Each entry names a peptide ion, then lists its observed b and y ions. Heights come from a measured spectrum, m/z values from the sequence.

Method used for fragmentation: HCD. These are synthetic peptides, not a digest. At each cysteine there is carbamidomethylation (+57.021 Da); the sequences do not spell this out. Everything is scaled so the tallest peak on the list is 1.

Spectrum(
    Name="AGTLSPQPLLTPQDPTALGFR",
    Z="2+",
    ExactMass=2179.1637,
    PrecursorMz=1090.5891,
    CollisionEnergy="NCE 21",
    ions={379.209: (0.16, "y3"), 430.230: (0.16, "b5"), 655.341: (0.32, "b7"), 761.430: (0.26, "y7"), 763.422: (0.11, "y14^2+"), 865.478: (0.11, "b9"), 875.978: (1.00, "y16^2+"), 919.494: (0.26, "y17^2+"), 978.562: (0.26, "b10"), 1079.609: (0.42, "b11"), 1101.569: (0.79, "y10"), 1202.616: (0.42, "y11"), 1315.700: (0.11, "y12"), 1419.748: (0.11, "b14"), 1525.837: (0.37, "y14"), 1750.949: (0.16, "y16")}
)

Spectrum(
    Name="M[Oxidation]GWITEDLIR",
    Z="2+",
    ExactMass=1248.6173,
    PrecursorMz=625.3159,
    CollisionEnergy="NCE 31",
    ions={175.119: (0.09, "y1"), 205.064: (0.17, "b2"), 288.203: (0.03, "y2"), 391.143: (0.65, "b3"), 401.287: (0.12, "y3"), 504.228: (0.04, "b4"), 516.314: (0.09, "y4"), 645.357: (0.16, "y5"), 746.404: (0.91, "y6"), 859.488: (1.00, "y7"), 1045.568: (0.18, "y8"), 1102.589: (0.13, "y9")}
)

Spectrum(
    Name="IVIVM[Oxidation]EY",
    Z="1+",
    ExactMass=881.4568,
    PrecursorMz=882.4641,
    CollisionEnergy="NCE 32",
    ions={182.081: (0.14, "y1"), 213.160: (1.00, "b2"), 311.124: (0.04, "y2"), 326.244: (0.53, "b3"), 425.312: (0.13, "b4"), 458.159: (0.42, "y3"), 557.228: (0.05, "y4"), 572.348: (0.04, "b5")}
)

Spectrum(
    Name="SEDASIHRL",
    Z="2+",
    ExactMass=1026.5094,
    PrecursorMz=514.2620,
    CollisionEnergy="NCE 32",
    ions={217.082: (0.61, "b2"), 269.677: (0.02, "y4^2+"), 288.203: (0.22, "y2"), 313.193: (0.08, "y5^2+"), 332.109: (0.57, "b3"), 348.711: (0.11, "y6^2+"), 403.146: (0.06, "b4"), 406.225: (0.17, "y7^2+"), 425.262: (0.59, "y3"), 448.715: (0.05, "b8^2+"), 470.746: (0.06, "y8^2+"), 490.178: (0.04, "b5"), 538.346: (0.33, "y4"), 625.378: (0.77, "y5"), 696.415: (0.52, "y6"), 740.321: (0.01, "b7"), 811.442: (1.00, "y7"), 940.485: (0.03, "y8")}
)

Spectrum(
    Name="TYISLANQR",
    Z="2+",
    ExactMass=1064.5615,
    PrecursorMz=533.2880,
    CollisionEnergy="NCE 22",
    ions={175.119: (0.02, "y1"), 265.118: (0.99, "b2"), 303.178: (0.02, "y2"), 378.202: (0.23, "b3"), 401.233: (0.26, "y7^2+"), 417.220: (0.15, "y3"), 465.234: (0.08, "b4"), 482.764: (0.05, "y8^2+"), 488.258: (0.40, "y4"), 578.318: (0.03, "b5"), 601.342: (0.21, "y5"), 649.356: (0.02, "b6"), 688.374: (1.00, "y6"), 801.458: (0.84, "y7"), 964.521: (0.01, "y8")}
)

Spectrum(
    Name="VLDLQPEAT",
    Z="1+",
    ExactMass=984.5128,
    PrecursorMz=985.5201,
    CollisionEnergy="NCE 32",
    ions={120.066: (0.01, "y1"), 191.103: (0.02, "y2"), 213.160: (0.19, "b2"), 320.145: (0.04, "y3"), 328.187: (1.00, "b3"), 417.198: (0.85, "y4"), 441.271: (0.24, "b4"), 545.257: (0.04, "y5"), 569.329: (0.16, "b5"), 666.382: (0.02, "b6"), 795.425: (0.02, "b7"), 866.462: (0.02, "b8")}
)

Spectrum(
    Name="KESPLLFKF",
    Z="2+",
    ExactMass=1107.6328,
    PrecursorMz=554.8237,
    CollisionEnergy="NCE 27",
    ions={166.086: (0.05, "y1"), 258.145: (0.03, "b2"), 294.181: (0.17, "y2"), 345.177: (0.05, "b3"), 441.250: (0.08, "y3"), 472.284: (0.02, "b8^2+"), 554.334: (0.04, "y4"), 555.314: (1.00, "b5"), 668.398: (0.18, "b6"), 764.471: (0.08, "y6"), 815.466: (0.37, "b7"), 851.503: (0.15, "y7"), 943.561: (0.05, "b8"), 980.545: (0.12, "y8")}
)